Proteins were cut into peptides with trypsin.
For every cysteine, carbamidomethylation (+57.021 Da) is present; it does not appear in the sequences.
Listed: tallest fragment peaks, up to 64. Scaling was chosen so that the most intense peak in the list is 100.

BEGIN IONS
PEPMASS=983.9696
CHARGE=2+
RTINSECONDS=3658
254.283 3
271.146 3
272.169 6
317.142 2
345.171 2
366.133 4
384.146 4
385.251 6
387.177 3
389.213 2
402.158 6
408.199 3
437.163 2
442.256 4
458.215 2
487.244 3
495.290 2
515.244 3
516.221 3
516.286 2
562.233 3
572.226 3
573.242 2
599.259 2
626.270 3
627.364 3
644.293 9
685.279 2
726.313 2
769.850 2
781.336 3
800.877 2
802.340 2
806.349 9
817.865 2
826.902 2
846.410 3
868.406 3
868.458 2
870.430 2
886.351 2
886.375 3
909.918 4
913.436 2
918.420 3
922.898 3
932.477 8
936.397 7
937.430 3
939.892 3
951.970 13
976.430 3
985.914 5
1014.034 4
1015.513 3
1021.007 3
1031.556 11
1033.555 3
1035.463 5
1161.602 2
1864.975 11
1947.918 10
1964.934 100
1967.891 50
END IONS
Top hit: AAGSDLEYEVGTM(ox)IEIPR
Reliability: high, 90%
Modifications: oxidation on M13 | Molecular formula: C84H135N21O31S | Error: -5.4 ppm | Cleavages seen: 7 of 17
Peaks accounted for:
  272.169 y2
  384.146 b5-H2O
  385.251 y3
  402.158 b5
  515.244 b6
  516.286 y9²⁺
  626.270 b7-H2O
  644.293 b7
  932.477 y8
  936.397 b9
  951.970 parent-CH4SO²⁺
  1031.556 y9
  1035.463 b10